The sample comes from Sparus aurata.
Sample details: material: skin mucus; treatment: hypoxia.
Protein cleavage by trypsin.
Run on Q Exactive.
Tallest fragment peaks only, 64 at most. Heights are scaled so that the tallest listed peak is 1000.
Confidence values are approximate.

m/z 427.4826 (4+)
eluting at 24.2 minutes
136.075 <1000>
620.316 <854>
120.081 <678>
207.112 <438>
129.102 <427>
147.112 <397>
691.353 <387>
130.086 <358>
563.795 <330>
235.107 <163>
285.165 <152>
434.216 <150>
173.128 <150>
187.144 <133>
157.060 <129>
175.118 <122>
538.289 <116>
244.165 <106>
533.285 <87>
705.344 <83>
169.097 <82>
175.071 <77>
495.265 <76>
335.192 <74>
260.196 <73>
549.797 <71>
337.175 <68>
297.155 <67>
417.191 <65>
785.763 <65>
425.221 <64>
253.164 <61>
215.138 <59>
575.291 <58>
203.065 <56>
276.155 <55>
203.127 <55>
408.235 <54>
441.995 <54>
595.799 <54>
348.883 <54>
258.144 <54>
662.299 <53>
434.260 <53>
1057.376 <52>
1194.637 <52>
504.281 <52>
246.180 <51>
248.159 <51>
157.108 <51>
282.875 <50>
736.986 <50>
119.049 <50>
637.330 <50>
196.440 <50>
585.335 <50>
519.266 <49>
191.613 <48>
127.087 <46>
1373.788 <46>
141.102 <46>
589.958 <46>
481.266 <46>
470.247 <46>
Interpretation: RQPAPPRDAHFVSTK
Reliability: 99%
Modifications: none; Chemical formula: C75H119N25O21; Calculated monoisotopic mass: 1705.9012 Da; Intensity explained: 33%; Bonds covered: 8 of 14; Precursor neutral mass: 1705.901 Da; Order taken from the database: R1-Q2, A4-A9
Annotated peaks: 147.112 -> y(1) +K, 248.159 -> y(2) +T, 335.192 -> y(3) +S, 434.260 -> y(4) +V, 285.165 -> b(2) +RQ, 191.613 -> b(3)^2 +P, 495.265 -> b(9)^2, 563.795 -> b(10)^2 +H, 637.330 -> b(11)^2 +F, 425.221 -> b(11)^3, 129.102 -> y(1)-18, 130.086 -> y(1)-17, 533.285 -> b(5)-17, 297.155 -> internal-QPA, 120.081 -> immonium F